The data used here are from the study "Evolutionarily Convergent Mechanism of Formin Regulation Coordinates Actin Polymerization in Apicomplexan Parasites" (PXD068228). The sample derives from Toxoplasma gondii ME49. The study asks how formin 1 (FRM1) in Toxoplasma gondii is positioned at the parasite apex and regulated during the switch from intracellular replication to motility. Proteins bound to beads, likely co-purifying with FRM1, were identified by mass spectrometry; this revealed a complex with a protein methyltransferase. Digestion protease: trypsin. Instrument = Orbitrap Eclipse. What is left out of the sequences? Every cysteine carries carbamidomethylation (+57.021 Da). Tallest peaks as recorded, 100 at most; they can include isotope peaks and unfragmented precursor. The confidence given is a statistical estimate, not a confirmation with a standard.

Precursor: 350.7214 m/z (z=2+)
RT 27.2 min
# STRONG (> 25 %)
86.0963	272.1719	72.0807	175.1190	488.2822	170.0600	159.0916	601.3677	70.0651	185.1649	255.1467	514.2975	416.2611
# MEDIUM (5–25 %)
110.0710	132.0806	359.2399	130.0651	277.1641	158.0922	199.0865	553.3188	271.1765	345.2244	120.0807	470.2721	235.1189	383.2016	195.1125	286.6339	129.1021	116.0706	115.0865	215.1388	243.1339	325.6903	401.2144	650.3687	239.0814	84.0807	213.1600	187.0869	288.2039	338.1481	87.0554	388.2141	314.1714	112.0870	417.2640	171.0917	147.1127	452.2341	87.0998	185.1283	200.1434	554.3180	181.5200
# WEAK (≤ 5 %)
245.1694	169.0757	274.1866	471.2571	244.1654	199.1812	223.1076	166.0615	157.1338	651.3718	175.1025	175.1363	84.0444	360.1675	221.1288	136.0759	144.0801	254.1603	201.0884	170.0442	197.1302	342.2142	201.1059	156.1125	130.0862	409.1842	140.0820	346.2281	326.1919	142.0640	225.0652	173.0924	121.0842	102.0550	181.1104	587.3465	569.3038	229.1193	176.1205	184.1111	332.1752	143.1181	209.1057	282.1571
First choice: VLGNIGK (prob. 65%)
Observed mass: 699.428 Da
What each peak is:
- Imm-V, 72.0807
- Imm-K-NH3, 84.0807
- Imm-L/I, 86.0963
- Imm-N, 87.0554
- Imm-L/I isotope, 87.0998
- y1-H2O, 129.1021
- y1-NH3, 130.0862
- y1, 147.1127
- a2, 185.1649
- b2, 213.1600
- precursor-NH3++, 342.2142
- y5-NH3, 471.2571
- y5, 488.2822
- y6, 601.3677
Probably mixed in: NWVPHAAVR/3 at m/z 350.53, with y1 175.1190, y2 274.1866, y3 345.2244, y4 416.2611, y5 553.3188, y6 650.3687